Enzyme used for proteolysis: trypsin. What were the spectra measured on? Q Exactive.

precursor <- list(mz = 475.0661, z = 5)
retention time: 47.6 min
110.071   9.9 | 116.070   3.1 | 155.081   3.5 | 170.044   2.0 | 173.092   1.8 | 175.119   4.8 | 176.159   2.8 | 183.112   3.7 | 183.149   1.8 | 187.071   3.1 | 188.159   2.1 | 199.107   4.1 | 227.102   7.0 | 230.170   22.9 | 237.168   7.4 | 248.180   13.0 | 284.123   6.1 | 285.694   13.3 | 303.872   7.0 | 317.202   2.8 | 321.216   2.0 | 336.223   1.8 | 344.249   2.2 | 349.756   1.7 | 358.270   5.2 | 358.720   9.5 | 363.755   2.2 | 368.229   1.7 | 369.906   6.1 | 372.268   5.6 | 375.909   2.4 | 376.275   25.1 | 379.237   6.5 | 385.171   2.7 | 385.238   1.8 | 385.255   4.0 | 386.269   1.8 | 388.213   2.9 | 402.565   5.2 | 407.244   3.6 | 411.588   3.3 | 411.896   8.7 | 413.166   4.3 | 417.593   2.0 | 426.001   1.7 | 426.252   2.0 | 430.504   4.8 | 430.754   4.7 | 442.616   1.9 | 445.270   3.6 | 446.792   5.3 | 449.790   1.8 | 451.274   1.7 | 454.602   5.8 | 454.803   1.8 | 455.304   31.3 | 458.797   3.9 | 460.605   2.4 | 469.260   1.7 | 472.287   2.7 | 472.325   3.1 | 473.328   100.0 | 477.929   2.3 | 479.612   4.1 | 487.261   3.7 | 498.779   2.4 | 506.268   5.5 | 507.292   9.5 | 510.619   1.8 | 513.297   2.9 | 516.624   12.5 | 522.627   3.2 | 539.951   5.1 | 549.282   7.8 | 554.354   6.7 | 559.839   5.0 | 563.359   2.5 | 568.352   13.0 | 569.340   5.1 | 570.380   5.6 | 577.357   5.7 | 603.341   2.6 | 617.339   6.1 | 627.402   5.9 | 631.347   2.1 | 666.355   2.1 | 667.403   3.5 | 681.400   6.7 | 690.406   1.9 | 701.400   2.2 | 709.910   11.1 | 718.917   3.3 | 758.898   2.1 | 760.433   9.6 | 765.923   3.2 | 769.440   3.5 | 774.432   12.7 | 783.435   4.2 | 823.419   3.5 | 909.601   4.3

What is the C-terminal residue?
It is lysine (K).

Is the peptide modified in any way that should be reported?
Affirmative: a TMT 6/10/11-plex tag on the N-terminus, a TMT 6/10/11-plex tag on K2, phosphorylation on S4 and a TMT 6/10/11-plex tag on K15.

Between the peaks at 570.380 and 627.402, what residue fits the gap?
The difference is 57.022, which corresponds to glycine (G), residue mass 57.021.

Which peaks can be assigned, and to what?
y1 (376.275), y2 (473.328), y2^2 (237.168), y3 (570.380), y3^2 (285.694), y4 (627.402), b1 (386.269), b2^2 (372.268), b6^2 (617.339), b6^3 (411.896), b8^3 (487.261), b9^2 (758.898), b9^3 (506.268), b10^2 (823.419), b10^3 (549.282), b2-NH3^2 (363.755), b4-H3PO4 (909.601), b4-H3PO4^2 (455.304), b6-H3PO4^2 (568.352), b8-H3PO4^2 (681.400), b9-H3PO4^2 (709.910), b10-H3PO4^2 (774.432), GP internal (155.081), EG internal (187.071), PE-CO internal (199.107), PE internal (227.102), PEG internal (284.123), EPEG internal (413.166), cleaved tag (230.170)

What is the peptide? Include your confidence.
[TMT6plex]-RK[TMT6plex]PS[Phospho]PEPEGEVGPPK[TMT6plex]
Match confidence: firm, 99%

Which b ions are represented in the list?
b1, b2, b6, b8, b9 and b10.

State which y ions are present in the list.
y1, y2, y3 and y4.

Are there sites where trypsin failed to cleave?
No cut occurred after R1, so the count is 1.